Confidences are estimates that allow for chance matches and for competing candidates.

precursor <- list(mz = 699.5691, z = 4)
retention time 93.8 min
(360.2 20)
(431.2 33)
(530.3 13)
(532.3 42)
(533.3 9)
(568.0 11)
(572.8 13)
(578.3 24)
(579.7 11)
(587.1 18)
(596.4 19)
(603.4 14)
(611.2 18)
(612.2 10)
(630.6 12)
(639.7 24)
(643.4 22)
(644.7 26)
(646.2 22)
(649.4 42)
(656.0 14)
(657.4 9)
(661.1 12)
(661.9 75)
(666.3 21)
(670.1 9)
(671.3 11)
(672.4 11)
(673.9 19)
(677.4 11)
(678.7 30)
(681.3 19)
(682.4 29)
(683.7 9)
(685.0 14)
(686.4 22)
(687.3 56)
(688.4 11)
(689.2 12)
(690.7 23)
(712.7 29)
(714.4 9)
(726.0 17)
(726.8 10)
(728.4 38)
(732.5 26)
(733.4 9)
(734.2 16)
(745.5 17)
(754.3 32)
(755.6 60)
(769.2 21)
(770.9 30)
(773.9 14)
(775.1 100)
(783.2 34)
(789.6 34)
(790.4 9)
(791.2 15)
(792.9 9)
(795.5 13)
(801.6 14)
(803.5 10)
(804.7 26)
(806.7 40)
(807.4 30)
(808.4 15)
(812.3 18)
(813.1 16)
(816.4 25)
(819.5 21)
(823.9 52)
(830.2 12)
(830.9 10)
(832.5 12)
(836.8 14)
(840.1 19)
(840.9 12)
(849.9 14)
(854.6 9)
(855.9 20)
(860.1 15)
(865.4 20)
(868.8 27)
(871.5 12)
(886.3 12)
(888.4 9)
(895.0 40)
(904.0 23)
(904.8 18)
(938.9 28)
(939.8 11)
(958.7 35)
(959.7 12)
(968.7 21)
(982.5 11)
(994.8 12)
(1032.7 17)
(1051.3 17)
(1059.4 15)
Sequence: AIM(+15.99)TYVSC(+57.02)FYHAFAGAEQAETAANR [firm, 99%]
Calculated mass: 2794.2479 Da | Matched intensity: 13% | Precursor neutral mass: 2794.247 Da | Stretches of unproven order: A1-Y5, V6-F13, G15-A16, A19-E20, A23-R25
Labelled peaks:
360.2 → y_3
431.2 → y_4
532.3 → y_5
533.3 → y_5 isotope
596.4 → b_5
732.5 → y_7
733.4 → y_7 isotope
804.7 → b_13^2+
840.1 → b_14^2+
904.0 → b_16^2+
968.7 → b_17^2+
1032.7 → b_18^2+

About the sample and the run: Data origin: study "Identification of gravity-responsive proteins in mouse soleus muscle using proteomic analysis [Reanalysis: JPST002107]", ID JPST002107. Species: Mus musculus. Experimental condition: strain: C57BL/6J; material: soleus muscle; treatment: hypergravity. The proteins were cleaved with trypsin. Measured on LTQ Orbitrap Elite. Fragment m/z values are accurate only to about 0.5.